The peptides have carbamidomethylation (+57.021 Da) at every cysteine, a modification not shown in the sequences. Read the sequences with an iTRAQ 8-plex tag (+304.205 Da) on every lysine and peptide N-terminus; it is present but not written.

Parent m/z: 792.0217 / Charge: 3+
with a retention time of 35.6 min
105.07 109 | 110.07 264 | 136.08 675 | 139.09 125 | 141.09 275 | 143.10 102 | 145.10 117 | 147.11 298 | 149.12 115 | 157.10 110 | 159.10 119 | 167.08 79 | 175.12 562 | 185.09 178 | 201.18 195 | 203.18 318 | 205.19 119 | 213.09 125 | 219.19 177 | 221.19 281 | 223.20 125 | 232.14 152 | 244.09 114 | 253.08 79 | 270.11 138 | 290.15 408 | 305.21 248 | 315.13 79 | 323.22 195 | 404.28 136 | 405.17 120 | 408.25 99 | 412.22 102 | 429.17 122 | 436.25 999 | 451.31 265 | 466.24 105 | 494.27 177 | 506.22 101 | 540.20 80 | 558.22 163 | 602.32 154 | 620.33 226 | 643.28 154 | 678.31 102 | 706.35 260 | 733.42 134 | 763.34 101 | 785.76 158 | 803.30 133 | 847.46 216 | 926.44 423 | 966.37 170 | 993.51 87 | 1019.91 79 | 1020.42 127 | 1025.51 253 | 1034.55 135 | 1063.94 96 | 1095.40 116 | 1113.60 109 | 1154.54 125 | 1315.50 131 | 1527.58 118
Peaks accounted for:
y1 +R 175.12
y2 +D 290.15
y3 +D 405.17
y4 +T 506.22
y5 +H 643.28
y6 +C 803.30
y7 +Y 966.37
y8 +E 1095.40
y10 +GY 1315.50
y12 +PD 1527.58
b1 +M 436.25
b3 +PS 620.33
b4 +I 733.42
b5 +N 847.46
b3-H2O 602.32
a1 408.25
internal-PDG 270.11
imm H 110.07
imm Y 136.08
Candidate: MPSINPDGYEYCHTDDR
Probability correct: 99%
Also possible: none close
Precursor mass error: +5.2 ppm; Share of listed intensity explained: 41%; Species: Penaeus vannamei; Termini: one end was not made by the enzyme; Residues whose order the peaks leave open: P2-S3, P6-D7, G8-Y9

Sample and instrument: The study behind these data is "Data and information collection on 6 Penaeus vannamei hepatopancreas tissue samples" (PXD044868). The sample comes from Penaeus vannamei. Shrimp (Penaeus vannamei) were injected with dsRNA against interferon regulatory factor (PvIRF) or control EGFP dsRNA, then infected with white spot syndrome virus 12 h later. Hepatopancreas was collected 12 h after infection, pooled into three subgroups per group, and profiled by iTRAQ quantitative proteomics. The sample: material: hepatopancreas; treatment: white spot syndrome virus infection; time: 12 h post infection. The digesting enzyme was trypsin. Source instrument: Q Exactive HF.